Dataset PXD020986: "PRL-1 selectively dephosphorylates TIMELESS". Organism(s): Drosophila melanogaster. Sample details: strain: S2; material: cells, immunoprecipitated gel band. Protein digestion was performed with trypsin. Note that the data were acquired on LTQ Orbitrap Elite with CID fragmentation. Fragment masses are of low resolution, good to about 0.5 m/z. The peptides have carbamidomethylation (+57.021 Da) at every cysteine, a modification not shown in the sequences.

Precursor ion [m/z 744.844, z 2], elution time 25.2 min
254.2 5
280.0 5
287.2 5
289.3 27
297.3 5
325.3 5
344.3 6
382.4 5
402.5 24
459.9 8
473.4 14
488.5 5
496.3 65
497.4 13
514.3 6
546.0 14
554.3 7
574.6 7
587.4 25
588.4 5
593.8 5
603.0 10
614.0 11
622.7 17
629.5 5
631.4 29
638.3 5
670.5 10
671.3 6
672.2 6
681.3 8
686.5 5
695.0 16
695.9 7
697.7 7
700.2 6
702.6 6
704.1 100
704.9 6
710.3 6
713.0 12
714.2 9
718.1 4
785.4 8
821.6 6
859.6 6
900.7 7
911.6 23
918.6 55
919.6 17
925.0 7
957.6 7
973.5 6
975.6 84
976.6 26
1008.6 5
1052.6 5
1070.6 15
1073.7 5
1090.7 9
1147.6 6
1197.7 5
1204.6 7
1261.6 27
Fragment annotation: 289.3 is y3 +GGR; 402.5 is y4 +L; 473.4 is y5 +A; 587.4 is y6 +N; 821.6 is y8 +SM(ox); 918.6 is y9 +P; 459.9 is y9^2+; 975.6 is y10 +G; 488.5 is y10^2+; 1090.7 is y11 +N(deam); 546.0 is y11^2+; 1147.6 is y12 +G; 574.6 is y12^2+; 1204.6 is y13 +G; 603.0 is y13^2+; 1261.6 is y14 +G; 631.4 is y14^2+; 514.3 is b6; 900.7 is y9-18; 957.6 is y10-18; 1073.7 is y11-17; 325.3 is b4-17; 382.4 is b5-17; 496.3 is b6-18; 554.3 is b7-17; 1070.6 is b12-17; 588.4 is y6 iso1; 919.6 is y9 iso1; 976.6 is y10 iso1
Best hit: QVGGGN(deam)GPSM(ox)NALGGR
Chance of being right: 0.75
Runners-up: QVGGGN(deam)GP(ox)SMNALGGR (confidence 0.20)
The peaks do not settle the modification site.
Organism: Drosophila melanogaster | Observed mass: 1487.673 Da